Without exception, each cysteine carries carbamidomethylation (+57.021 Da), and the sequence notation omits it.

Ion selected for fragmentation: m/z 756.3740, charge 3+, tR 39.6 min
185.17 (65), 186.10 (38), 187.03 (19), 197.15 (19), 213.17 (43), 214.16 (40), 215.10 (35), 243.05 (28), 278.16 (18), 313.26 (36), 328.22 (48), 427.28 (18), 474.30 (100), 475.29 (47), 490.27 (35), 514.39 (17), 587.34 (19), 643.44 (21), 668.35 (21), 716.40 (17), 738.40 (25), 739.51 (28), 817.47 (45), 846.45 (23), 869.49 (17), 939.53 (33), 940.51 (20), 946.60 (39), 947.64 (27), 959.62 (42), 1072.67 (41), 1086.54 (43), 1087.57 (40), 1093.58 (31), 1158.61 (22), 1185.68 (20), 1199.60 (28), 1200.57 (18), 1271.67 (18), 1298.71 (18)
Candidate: VISGGPM(ox)MGVTQFETEIPVMK (low, 50%); or VISGGPMM(ox)GVTQFETEIPVMK (low, 45%)
Peak annotations, assuming the first:
m/z 278.16: y2+ +MK
m/z 474.30: y4+ +PV
m/z 587.34: y5+ +I
m/z 716.40: y6+ +E
m/z 817.47: y7+ +T
m/z 946.60: y8+ +E
m/z 1093.58: y9+ +F
m/z 213.17: b2+ +VI
m/z 846.45: b9+
m/z 185.17: a2+
m/z 947.64: y8+ isotope

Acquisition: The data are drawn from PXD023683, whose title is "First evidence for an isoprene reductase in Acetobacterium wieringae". Conditions of this sample: organism: enrichment culture (Acetobacterium wieringae and Comamonas sp.); material: cells; medium: H2/bicarbonate minimal medium; treatment: isoprene; time: 10 days. The protease here was trypsin. MS/MS on Orbitrap Fusion Lumos, fragmentation by HCD. MS2 resolution: low (0.5 m/z tolerance).